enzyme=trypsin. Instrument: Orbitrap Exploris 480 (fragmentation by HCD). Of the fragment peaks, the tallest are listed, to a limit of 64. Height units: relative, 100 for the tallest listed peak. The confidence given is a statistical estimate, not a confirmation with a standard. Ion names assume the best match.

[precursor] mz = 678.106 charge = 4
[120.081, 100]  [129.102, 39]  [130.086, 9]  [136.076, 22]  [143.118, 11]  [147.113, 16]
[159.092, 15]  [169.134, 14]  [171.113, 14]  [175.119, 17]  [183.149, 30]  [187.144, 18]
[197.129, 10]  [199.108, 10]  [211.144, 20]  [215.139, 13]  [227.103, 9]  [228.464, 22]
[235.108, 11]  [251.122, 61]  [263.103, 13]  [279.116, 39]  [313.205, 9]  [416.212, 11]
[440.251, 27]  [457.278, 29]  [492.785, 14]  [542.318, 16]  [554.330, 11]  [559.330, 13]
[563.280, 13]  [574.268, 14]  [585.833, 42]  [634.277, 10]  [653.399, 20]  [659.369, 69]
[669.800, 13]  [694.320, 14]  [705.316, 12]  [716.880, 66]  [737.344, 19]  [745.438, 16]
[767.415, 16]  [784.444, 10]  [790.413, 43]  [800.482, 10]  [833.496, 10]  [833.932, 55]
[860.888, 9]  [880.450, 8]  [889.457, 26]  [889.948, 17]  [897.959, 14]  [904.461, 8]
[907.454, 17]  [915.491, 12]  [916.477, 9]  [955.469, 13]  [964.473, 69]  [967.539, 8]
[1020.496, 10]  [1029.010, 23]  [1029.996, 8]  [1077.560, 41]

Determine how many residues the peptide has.
Residues: 23.

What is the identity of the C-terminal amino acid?
Arginine (R).

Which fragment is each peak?
175.119 [y1 +R] | 784.444 [y6] | 492.785 [y8++ +SL] | 542.318 [y9++ +V] | 585.833 [y10++ +S] | 659.369 [y11++ +F] | 716.880 [y12++ +D] | 790.413 [y13++ +F] | 833.932 [y14++ +S] | 897.959 [y15++ +Q] | 955.469 [y16++ +D] | 1029.010 [y17++ +F] | 457.278 [b4] | 554.330 [b5 +P] | 653.399 [b6 +V] | 915.491 [b8 +FD] | 767.415 [y6-NH3] | 967.539 [y8-NH3] | 1020.496 [y17-NH3++] | 440.251 [b4-NH3] | 169.134 [internal PV-CO] | 183.149 [internal LP-CO] | 187.144 [internal TL-CO] | 197.129 [internal PV] | 199.108 [internal PE-CO] | 211.144 [internal LP] | 215.139 [internal TL] | 227.103 [internal PE] | 235.108 [internal SF] | 263.103 [internal FD] | 120.081 [immonium F]

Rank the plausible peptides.
KTLNPVFDQSFDFSVSLPEVQRR, probability 0.99

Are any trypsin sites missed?
Missed cleavages: 2; C-terminal to K1 and R22.

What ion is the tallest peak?
Ion: immonium F. m/z: 120.081. Corresponds to the immonium ion of phenylalanine.

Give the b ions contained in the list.
b4, b5, b6 and b8.